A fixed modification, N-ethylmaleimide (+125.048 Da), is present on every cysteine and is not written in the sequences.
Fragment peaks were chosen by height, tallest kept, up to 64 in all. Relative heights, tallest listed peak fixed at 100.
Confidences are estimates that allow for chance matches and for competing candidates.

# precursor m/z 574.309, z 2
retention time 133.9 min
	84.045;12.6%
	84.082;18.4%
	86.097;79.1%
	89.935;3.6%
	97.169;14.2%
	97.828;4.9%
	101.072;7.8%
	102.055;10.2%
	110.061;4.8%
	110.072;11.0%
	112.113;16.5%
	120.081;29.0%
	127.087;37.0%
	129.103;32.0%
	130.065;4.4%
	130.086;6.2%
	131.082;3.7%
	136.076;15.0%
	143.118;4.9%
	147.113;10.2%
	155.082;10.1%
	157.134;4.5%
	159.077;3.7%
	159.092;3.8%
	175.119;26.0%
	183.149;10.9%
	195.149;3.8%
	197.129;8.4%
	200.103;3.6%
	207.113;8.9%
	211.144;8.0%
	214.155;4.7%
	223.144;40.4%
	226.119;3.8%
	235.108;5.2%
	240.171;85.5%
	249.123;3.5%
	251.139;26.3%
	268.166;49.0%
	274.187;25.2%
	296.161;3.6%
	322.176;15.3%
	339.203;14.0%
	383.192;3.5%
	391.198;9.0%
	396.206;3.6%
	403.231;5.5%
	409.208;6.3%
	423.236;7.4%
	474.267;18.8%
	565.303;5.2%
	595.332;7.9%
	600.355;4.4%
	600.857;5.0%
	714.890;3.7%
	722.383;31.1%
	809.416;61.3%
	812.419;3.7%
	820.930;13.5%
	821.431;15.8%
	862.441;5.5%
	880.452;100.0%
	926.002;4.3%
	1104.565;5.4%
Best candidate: (+26.02)-QLASFTAEVR, favoured, 75% or something unlisted, outside chance, 25%
Precursor neutral mass: 1146.603 Da
Assigned peaks:
84.045 → Imm-E-H2O
86.097 → Imm-L/I
101.072 → Imm-Q
102.055 → Imm-E
120.081 → Imm-F
127.087 → a1
131.082 → int(AS-CO)
155.082 → b1
159.077 → int(AS)
175.119 → y1
207.113 → int(SF-CO)
235.108 → int(SF)
240.171 → a2
249.123 → int(FT)
251.139 → b2-NH3
268.166 → b2
274.187 → y2
322.176 → b3-NH3
339.203 → b3
396.206 → y7-H2O 2+
403.231 → y3
409.208 → b4-NH3
474.267 → y4
565.303 → precursor-H2O 2+
722.383 → y6
809.416 → y7
862.441 → y8-H2O
880.452 → y8

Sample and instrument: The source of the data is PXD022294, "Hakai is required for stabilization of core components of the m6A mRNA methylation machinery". Species sampled: Drosophila melanogaster. S2R+ cells depleted by dsRNA over 6 days, MG132 for 6 h before RIPA lysis; SILAC heavy/light lysates mixed 1:1, in-gel trypsin digestion, C18 StageTips; LC-MS/MS on Q Exactive Plus, MaxQuant quantification. Proteolysis was carried out with trypsin. Peptides were fragmented with HCD and the spectra were recorded on Q Exactive Plus.